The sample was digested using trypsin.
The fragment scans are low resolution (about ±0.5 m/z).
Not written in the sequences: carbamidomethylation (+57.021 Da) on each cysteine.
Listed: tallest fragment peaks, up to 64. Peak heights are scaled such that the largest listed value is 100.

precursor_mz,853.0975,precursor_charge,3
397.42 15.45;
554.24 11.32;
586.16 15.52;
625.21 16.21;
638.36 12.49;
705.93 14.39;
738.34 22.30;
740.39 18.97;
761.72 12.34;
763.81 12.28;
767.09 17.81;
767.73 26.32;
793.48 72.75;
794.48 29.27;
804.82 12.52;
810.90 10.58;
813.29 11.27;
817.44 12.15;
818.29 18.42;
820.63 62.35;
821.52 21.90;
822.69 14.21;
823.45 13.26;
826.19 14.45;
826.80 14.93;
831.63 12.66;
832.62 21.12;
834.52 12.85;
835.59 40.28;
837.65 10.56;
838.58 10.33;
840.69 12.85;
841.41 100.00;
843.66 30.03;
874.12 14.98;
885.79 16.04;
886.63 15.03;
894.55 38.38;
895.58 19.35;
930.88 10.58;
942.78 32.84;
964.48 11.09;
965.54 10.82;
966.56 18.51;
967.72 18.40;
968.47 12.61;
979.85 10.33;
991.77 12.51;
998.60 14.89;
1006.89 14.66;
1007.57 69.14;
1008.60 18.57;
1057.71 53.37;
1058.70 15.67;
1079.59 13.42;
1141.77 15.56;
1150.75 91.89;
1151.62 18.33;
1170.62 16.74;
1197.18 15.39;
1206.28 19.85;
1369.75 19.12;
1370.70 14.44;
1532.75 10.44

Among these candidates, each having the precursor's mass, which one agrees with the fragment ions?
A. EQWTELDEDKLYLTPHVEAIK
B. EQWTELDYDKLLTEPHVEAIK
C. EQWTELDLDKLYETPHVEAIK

It's A: EQWTELDEDKLYLTPHVEAIK. Tally of matched b and y ions: 15 for A, 11 for B and 11 for C.

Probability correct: 99%
Peak assignments:
793.48 → y7
397.42 → y7^2+
894.55 → y8
1007.57 → y9
1170.62 → y10
586.16 → y10^2+
763.81 → y13^2+
942.78 → y16^2+
1057.71 → y18^2+
1150.75 → y19^2+
832.62 → b13^2+
1532.75 → b12-H2O
874.12 → b14-H2O^2+
1197.18 → b20-H2O^2+
767.09 → b12-H2O^2+ or b19^3+
794.48 → y7 isotope
895.58 → y8 isotope
1008.60 → y9 isotope